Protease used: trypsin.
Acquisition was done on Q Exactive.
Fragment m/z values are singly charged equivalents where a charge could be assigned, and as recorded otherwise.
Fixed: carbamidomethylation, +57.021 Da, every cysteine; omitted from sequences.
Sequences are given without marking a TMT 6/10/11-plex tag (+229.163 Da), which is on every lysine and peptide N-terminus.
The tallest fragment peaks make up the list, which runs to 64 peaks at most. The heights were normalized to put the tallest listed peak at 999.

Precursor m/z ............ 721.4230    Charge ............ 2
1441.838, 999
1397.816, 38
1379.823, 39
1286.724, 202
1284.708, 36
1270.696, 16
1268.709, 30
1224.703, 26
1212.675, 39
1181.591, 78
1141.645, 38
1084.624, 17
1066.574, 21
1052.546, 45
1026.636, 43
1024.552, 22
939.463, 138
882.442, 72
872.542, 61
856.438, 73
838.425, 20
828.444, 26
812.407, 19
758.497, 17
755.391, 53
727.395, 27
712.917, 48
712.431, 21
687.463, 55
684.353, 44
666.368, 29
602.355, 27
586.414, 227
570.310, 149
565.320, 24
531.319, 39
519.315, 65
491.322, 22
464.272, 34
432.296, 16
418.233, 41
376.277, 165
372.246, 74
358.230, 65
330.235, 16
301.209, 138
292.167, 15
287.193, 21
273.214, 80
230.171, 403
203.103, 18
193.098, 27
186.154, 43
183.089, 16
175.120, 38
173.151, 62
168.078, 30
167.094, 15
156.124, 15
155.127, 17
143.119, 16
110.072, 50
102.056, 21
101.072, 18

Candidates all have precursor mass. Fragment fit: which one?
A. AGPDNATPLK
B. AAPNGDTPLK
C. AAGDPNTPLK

The answer is AGPDNATPLK, option A.

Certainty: high, 99%
Ions assigned: y1+ 376.277; y3+ 586.414; y4+ 687.463; y5+ 758.497; y6+ 872.542; y8+ 1084.624; y9+ 1141.645; b1+ 301.209; b2+ 358.230; b4+ 570.310; b5+ 684.353; b6+ 755.391; b7+ 856.438; b9+ 1066.574; b7-H2O+ 838.425; a1+ 273.214; a2+ 330.235; a6+ 727.395; a7+ 828.444; parent-NH3++ 712.917; parent+ 1441.838; intact tag 230.171